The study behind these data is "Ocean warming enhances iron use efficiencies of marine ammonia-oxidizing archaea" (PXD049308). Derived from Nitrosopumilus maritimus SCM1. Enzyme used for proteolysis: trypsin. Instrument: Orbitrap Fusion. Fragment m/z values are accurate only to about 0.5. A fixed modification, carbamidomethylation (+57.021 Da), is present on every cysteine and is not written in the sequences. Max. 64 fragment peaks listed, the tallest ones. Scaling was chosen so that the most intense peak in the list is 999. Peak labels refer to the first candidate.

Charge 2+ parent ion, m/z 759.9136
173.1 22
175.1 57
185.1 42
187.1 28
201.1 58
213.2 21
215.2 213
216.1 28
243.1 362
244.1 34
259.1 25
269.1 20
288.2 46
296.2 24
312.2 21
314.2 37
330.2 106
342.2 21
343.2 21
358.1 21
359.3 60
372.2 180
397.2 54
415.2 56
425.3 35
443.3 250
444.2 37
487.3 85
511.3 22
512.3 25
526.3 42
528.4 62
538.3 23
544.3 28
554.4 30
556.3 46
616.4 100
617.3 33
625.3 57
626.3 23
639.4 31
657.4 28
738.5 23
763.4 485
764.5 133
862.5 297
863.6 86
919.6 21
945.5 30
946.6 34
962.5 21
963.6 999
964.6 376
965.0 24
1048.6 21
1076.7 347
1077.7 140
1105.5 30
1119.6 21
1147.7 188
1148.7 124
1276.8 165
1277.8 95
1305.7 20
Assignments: 175.1 -> y1 +R, 288.2 -> y2 +L, 359.3 -> y3 +A, 487.3 -> y4 +Q, 616.4 -> y5 +E, 763.4 -> y6 +F, 862.5 -> y7 +V, 963.6 -> y8 +T, 1076.7 -> y9 +I, 1147.7 -> y10 +A, 1276.8 -> y11 +E, 243.1 -> b2 +LE, 372.2 -> b3 +E, 443.3 -> b4 +A, 556.3 -> b5 +I, 657.4 -> b6 +T, 342.2 -> y3-NH3, 945.5 -> y8-H2O, 946.6 -> y8-NH3, 425.3 -> b4-H2O, 538.3 -> b5-H2O, 639.4 -> b6-H2O, 738.5 -> b7-H2O, 215.2 -> a2, 415.2 -> a4, 528.4 -> a5, 444.2 -> b4 M+1, 617.3 -> y5 M+1, 764.5 -> y6 M+1, 863.6 -> y7 M+1, 964.6 -> y8 M+1, 1077.7 -> y9 M+1, 1148.7 -> y10 M+1, 1277.8 -> y11 M+1
Peptide candidates:
1. LEEAITVFEQALR	near certain, 99%
Molecular formula: C68H111N17O22
Monoisotopic mass: 1517.8090 Da
Matched intensity: 85%
Bond coverage: 11 of 12
Species: Nitrosopumilus maritimus